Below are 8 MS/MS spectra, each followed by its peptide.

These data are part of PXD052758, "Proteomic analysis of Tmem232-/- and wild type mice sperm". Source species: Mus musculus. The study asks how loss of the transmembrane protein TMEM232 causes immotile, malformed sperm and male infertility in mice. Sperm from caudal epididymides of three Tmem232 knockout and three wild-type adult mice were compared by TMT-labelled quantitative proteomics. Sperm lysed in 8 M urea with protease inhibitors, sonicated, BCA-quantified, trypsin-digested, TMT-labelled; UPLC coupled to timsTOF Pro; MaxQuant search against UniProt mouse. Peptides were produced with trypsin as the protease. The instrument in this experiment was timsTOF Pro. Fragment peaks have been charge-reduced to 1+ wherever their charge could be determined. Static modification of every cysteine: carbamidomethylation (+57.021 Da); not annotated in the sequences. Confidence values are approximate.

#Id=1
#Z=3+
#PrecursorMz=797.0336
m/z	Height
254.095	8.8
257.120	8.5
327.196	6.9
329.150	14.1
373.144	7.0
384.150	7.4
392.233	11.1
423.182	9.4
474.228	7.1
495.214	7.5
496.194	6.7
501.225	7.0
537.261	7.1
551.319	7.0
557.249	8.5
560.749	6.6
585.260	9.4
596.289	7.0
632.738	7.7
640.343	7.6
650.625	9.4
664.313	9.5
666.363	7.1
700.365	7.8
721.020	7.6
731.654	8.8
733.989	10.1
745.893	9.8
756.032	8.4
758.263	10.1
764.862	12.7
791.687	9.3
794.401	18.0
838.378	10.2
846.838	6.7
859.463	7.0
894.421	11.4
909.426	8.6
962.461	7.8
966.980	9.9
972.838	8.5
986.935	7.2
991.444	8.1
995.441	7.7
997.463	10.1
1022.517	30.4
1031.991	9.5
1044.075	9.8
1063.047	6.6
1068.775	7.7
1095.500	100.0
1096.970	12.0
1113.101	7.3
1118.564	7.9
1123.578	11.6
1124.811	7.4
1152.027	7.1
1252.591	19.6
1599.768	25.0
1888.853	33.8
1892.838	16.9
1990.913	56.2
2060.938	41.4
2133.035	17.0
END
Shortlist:
- AQEATTGMAFEETIDENKFEK [confident, 99%]
Peaks accounted for: 329.150 is b3+, 501.225 is b5+, 551.319 is y4+, 585.260 is b6-NH3+, 764.862 is y12++, 794.401 is y6+, 894.421 is y15++, 909.426 is y7+, 986.935 is y17-NH3++, 995.441 is y17++, 1022.517 is y8+, 1095.500 is y19++, 1123.578 is y9+, 1252.591 is y10+, 1599.768 is y13+, 1888.853 is y16+, 2060.938 is y18+

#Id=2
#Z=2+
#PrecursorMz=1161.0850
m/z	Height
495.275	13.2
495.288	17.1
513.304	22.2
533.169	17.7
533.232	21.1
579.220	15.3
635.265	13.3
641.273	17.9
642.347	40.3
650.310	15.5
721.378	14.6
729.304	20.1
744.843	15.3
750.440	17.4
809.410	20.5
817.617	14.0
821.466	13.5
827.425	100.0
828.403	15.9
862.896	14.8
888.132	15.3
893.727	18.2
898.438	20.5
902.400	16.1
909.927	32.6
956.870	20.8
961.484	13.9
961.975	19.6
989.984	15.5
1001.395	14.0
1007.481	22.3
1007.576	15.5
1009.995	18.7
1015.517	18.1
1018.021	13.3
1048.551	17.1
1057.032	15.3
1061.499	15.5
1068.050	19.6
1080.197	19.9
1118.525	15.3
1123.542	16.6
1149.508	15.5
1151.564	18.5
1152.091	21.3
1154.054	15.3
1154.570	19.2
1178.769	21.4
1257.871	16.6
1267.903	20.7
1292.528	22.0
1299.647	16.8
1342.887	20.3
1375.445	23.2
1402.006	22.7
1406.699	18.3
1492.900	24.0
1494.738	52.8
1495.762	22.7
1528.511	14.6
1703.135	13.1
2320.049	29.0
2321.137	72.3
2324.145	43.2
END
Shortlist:
- GQTLLEGQPWM[Oxidation]GSYLQDLLR [probable, 90%]
Peaks accounted for: 495.288 is b5-H2O+, 513.304 is b5+, 642.347 is b6+, 809.410 is b8-H2O+, 827.425 is b8+, 961.484 is y16++, 1018.021 is y17++, 1152.091 is precursor-H2O++, 1494.738 is y12+

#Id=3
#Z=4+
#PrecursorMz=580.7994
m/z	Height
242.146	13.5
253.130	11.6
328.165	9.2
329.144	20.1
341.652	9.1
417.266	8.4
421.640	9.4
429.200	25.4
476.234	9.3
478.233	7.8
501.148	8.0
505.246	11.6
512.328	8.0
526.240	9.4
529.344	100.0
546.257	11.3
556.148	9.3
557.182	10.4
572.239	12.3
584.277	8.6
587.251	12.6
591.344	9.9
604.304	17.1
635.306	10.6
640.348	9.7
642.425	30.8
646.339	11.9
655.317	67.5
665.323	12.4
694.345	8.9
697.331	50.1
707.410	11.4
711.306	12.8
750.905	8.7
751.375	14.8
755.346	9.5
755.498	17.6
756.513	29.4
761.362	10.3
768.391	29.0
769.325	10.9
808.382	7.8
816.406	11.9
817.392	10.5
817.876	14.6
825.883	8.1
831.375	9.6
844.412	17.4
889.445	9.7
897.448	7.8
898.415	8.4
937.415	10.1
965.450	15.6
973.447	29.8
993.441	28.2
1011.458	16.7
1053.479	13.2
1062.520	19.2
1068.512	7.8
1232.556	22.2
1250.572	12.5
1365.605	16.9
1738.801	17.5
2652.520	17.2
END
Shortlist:
- GRDPTSESYKEDAELLLQIR [probable, 90%]
Peaks accounted for: 429.200 is int DAEL, 512.328 is y4-NH3+, 529.344 is y4+, 591.344 is y10-H2O++, 642.425 is y5+, 831.375 is b15-NH3++, 993.441 is b9+, 1232.556 is b11-H2O+, 1250.572 is b11+, 1365.605 is b12+

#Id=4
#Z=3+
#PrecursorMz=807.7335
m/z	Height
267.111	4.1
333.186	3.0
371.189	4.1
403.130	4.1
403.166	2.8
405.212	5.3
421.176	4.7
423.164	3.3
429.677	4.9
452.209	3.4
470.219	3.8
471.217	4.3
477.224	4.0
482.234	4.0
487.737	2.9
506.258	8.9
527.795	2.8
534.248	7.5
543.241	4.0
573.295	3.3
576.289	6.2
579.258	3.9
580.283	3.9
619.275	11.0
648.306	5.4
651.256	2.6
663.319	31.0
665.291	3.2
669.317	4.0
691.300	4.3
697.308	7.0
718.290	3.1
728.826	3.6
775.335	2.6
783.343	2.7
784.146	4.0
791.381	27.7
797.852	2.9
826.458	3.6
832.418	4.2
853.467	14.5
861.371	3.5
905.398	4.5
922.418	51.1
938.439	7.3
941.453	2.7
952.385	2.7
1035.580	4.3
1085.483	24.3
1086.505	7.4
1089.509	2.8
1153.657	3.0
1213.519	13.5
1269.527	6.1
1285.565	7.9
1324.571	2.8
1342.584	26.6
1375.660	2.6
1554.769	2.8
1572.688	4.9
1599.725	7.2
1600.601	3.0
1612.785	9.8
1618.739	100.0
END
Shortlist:
- NILRPMQLSVSEDGYVHYGDK [probable, 90%]
Peaks accounted for: 482.234 is y4+, 619.275 is y5+, 853.467 is b7+, 905.398 is y16-H2O++, 938.439 is y8+, 1035.580 is b9-H2O+, 1269.527 is y11+

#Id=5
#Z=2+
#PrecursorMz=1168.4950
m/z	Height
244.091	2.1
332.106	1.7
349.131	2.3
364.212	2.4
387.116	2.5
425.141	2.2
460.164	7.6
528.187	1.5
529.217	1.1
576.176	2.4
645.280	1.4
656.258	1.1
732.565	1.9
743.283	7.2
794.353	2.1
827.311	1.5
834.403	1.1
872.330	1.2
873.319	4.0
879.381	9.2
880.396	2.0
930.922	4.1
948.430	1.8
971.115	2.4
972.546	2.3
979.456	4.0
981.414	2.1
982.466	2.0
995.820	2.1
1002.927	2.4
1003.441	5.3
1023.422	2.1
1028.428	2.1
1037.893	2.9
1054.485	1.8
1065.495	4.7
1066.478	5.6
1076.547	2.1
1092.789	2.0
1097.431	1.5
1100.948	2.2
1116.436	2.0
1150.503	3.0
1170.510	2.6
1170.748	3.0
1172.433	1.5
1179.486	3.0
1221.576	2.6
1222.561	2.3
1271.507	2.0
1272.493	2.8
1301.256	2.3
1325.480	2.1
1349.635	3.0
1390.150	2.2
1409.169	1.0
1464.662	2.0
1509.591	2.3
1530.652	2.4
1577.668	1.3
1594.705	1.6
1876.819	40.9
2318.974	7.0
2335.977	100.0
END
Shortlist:
- TDDQPGEEDQGVSVSFEDPER [confident, 99%]
Peaks accounted for: 332.106 is b3+, 460.164 is b4+, 645.280 is y5+, 743.283 is b7+, 872.330 is b8+, 879.381 is y7+, 1002.927 is y18++, 1065.495 is y9+, 1172.433 is b11+, 1221.576 is y11+, 1271.507 is b12+, 1349.635 is y12+, 1464.662 is y13+, 1876.819 is y17+, 2335.977 is precursor+

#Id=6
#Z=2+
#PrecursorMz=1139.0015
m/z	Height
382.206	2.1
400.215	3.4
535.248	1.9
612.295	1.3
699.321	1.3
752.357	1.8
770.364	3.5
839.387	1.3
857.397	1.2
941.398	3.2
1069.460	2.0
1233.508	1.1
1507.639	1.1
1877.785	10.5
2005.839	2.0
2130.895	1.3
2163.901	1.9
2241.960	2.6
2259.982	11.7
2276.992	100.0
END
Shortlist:
- LGTQPDSASSTYQENYEQMK [confident, 99%]
Peaks accounted for: 382.206 is b4-H2O+, 400.215 is b4+, 535.248 is y4+, 612.295 is b6+, 699.321 is b7+, 752.357 is b8-H2O+, 770.364 is b8+, 839.387 is b9-H2O+, 857.397 is b9+, 941.398 is y7+, 1069.460 is y8+, 1507.639 is y12+, 1877.785 is y16+, 2005.839 is y17+, 2130.895 is b19+, 2163.901 is y19+, 2276.992 is precursor+

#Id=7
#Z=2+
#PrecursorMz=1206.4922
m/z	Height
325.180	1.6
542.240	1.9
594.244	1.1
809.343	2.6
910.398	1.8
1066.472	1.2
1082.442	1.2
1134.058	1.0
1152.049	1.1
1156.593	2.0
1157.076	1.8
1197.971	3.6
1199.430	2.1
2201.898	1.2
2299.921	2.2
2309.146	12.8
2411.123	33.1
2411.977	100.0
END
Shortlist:
- NPLGCSSCYCFGVTSQCSEAK [probable, 90%]
Peaks accounted for: 542.240 is b5+, 594.244 is y5+, 809.343 is y7+, 910.398 is y8+, 1066.472 is y10+, 1197.971 is precursor-NH3++, 1199.430 is b10+, 2411.977 is precursor+

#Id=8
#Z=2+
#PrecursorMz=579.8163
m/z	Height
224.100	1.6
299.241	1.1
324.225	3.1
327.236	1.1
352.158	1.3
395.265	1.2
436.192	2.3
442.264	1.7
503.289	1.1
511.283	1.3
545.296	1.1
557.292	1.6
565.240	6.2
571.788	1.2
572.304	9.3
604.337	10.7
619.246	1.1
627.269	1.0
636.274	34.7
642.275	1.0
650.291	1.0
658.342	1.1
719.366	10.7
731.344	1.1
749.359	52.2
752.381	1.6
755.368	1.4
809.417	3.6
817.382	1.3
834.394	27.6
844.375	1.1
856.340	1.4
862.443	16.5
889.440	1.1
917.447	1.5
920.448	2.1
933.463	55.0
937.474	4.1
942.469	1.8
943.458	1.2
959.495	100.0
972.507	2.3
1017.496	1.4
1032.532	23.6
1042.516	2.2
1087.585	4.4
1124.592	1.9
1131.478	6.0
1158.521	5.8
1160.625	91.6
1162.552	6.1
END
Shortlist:
- AKPIIAETCR [confident, 99%]
Peaks accounted for: 324.225 is int PII, 395.265 is int PIIA, 436.192 is y3+, 565.240 is y4+, 619.246 is y5-NH3+, 636.274 is y5+, 731.344 is y6-H2O+, 749.359 is y6+, 862.443 is y7+, 942.469 is y8-NH3+, 959.495 is y8+, 1087.585 is y9+